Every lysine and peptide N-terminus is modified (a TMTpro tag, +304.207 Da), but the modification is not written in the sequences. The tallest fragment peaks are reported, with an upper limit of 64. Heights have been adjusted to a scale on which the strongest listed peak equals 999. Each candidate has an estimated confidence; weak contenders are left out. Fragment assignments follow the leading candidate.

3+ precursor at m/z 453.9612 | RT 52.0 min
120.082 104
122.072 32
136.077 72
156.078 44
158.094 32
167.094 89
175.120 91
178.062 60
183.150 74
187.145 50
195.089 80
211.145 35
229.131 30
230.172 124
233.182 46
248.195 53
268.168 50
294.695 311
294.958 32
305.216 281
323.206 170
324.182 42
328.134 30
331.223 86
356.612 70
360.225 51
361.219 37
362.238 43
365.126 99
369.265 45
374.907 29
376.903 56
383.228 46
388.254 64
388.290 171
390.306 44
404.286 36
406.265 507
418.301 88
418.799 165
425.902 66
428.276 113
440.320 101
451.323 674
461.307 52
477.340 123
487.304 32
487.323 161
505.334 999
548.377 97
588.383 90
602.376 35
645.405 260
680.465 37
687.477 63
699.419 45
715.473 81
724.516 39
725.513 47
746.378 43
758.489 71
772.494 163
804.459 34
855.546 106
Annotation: 451.323 is y1, 588.383 is y2, 294.695 is y2^2, 645.405 is y3, 323.206 is y3^2, 758.489 is y4, 855.546 is y5, 428.276 is y5^2, 406.265 is b1, 505.334 is b2, 715.473 is b4, 772.494 is b5, 487.323 is b2-18, 477.340 is a2, 687.477 is a4, 167.094 is GH-28 internal, 183.150 is PL-28 internal, 195.089 is GH internal, 211.145 is PL internal, 268.168 is PLG internal, 305.216 is tag ion
Assignment: TVPLGHK - very strong, 99%
Monoisotopic mass: 1358.8531 Da
Mass error: +6.4 ppm
Explained intensity: 63%
Bond coverage: 6 of 6
Protein: Mediator of DNA damage checkpoint protein 1 (Mdc1, Q5PSV9)
Protein positions: 1412-1418
Measured neutral mass: 1358.862 Da
Order not fixed by the main ion series: none

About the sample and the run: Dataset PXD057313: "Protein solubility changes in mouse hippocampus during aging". The analysed material came from Mus musculus. The sample: run type: fraction series; material: hippocampus; fraction: 13. Proteolysis: trypsin. Fragmentation by HCD; spectra measured on Orbitrap Exploris 480.